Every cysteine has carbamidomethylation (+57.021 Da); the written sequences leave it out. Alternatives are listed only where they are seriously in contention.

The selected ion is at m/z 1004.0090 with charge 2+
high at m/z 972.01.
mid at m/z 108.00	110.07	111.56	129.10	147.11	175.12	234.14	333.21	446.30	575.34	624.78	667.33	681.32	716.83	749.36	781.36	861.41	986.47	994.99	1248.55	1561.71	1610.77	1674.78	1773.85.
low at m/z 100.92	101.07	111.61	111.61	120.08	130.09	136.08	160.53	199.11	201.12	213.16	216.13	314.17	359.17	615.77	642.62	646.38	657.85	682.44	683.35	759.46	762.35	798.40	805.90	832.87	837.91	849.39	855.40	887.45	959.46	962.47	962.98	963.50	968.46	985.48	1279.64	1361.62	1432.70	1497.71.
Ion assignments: {"147.11": "y(1) +K", "234.14": "y(2) +S", "333.21": "y(3) +V", "446.30": "y(4) +I", "575.34": "y(5) +E", "646.38": "y(6) +A", "759.46": "y(7) +I", "762.35": "b(6)", "861.41": "b(7) +V", "962.47": "b(8) +T", "1248.55": "b(11) +GND", "624.78": "b(11)^2+", "1361.62": "b(12) +I", "681.32": "b(12)^2+", "1432.70": "b(13) +A", "716.83": "b(13)^2+", "1561.71": "b(14) +E", "781.36": "b(14)^2+", "1674.78": "b(15) +I", "837.91": "b(15)^2+", "1773.85": "b(16) +V", "887.45": "b(16)^2+", "129.10": "y(1)-18", "130.09": "y(1)-17", "216.13": "y(2)-18", "615.77": "b(11)-18^2+", "1497.71": "b(14)-64", "972.01": "parent-64^2+", "994.99": "parent-18^2+", "201.12": "int VT", "213.16": "int IV", "314.17": "int IAE"}
Best match: SM(ox)LREEVTGNDIAEIVSK, very strong, 99%
Chemical formula: C83H143N23O32S | Calculated monoisotopic mass: 2005.9990 Da | Matched intensity: 70% | Bond coverage: 10 of 17 | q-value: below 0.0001 | From protein: Clp R domain-containing protein (AXG93_2528s1600, A0A176WPN8) | Protein positions: 635-652

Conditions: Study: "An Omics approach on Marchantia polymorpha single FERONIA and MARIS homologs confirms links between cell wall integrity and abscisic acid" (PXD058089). The sample was prepared from Marchantia polymorpha. Sample details: run type: fraction series; material: thallus with rhizoids; pooled conditions: Tak-1, Tak-2, Mpfer-1, Mpmri-1; extract: strong cation exchange fractionation; fraction: SCX fraction 8. The protease used was trypsin. Instrument: Q Exactive Plus; fragmentation: HCD.